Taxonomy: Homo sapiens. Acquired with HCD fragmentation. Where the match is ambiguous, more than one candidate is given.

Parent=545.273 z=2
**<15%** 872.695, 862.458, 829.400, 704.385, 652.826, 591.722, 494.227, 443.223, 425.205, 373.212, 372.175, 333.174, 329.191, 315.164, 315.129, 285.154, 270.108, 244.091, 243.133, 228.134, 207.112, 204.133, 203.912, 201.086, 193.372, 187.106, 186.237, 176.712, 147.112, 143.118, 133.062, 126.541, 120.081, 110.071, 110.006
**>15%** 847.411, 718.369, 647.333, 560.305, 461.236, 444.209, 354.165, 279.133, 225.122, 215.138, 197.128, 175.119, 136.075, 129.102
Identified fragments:
147.112  y1+ +K
204.133  y2+ +G
333.174  y3+ +E
461.236  y4+ +Q
560.305  y5+ +V
647.333  y6+ +S
718.369  y7+ +A
847.411  y8+ +E
243.133  b2+ +EL
372.175  b3+ +E
129.102  y1-H2O+
187.106  y2-NH3+
315.164  y3-H2O+
443.223  y4-H2O+
444.209  y4-NH3+
829.400  y8-H2O+
225.122  b2-H2O+
354.165  b3-H2O+
425.205  b4-H2O+
215.138  a2+
201.086  int(EA)
228.134  int(VQ)
315.129  int(QEG)
Candidate peptides:
- ELEASVQEGK, 0.99
Mods: none | Chemical formula: C45H76N12O19 | Calculated mass: 1088.5350 Da | Share of listed intensity explained: 70% | Bond coverage: 8 of 9 | Species: Homo sapiens